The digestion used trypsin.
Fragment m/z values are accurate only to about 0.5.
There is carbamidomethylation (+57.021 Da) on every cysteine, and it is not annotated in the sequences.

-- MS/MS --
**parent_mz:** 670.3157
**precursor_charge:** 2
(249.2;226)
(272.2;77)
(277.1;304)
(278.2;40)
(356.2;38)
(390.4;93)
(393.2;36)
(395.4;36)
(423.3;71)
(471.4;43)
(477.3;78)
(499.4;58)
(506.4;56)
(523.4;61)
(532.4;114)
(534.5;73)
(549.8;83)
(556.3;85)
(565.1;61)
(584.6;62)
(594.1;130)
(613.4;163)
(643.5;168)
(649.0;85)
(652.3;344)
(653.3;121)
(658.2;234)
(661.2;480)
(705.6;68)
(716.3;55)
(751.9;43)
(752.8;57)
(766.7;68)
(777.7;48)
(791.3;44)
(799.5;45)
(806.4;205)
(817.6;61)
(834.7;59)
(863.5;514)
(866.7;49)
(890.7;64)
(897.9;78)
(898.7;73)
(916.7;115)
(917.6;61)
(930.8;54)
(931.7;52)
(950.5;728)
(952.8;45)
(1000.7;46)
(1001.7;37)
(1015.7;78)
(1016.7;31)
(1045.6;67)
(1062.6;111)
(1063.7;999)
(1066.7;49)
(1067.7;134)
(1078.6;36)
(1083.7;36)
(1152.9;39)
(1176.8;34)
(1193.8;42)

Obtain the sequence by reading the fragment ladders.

The neutral mass is 1338.617 Da for the 2+ precursor at m/z 670.3157.

The y ladder begins at 19.018 (water plus a proton) and is read from the C-terminus:
y2 278.2: +259.2 = possibly C(+57.02) + V, or K/Q + M (order not shown)
y3 393.2: +115.0 = D
y4 556.3: +163.1 = Y
y5 643.5: +87.2 = S
y6 806.4: +162.9 = Y
y7 863.5: +57.1 = G
y8 950.5: +87.0 = S
y9 1063.7: +113.2 = L/I
Subtract the last y ion from the whole peptide (MH+): 275.9 = possibly E + F, or E + M(+15.99), or L/I + Y (order not shown)

The b ladder begins at 1.007 (a proton) and is read from the N-terminus:
b2 277.1: +276.1 = possibly E + F, or E + M(+15.99), or L/I + Y (order not shown)
b3 390.4: +113.3 = L/I
b4 477.3: +86.9 = S
b5 534.5: +57.2 = G
b ion 1062.6: +528.1 = a stretch that the mass alone does not identify
Mass difference, last b ion to MH+ minus H2O: 259.0 = possibly C(+57.02) + V, or K/Q + M (order not shown)

Together the steps give (276.1 Da)LSGYSYD(259.2 Da), with each open stretch written as its mass. L = Leu or Ile.

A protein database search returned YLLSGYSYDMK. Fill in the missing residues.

Gap 276.1 -> YL (276.147)
Gap 259.2 -> MK (259.135)
Calculated mass 1338.617 Da; observed 1338.617 Da.

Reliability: 0.99
Explained peaks: 249.2 is a2, 277.1 is b2, 278.2 is y2, 390.4 is b3, 393.2 is y3, 477.3 is b4, 506.4 is a5, 532.4 is y9 2+, 534.5 is b5, 556.3 is y4, 643.5 is y5, 661.2 is p-H2O 2+, 806.4 is y6, 863.5 is y7, 950.5 is y8, 1062.6 is b9, 1063.7 is y9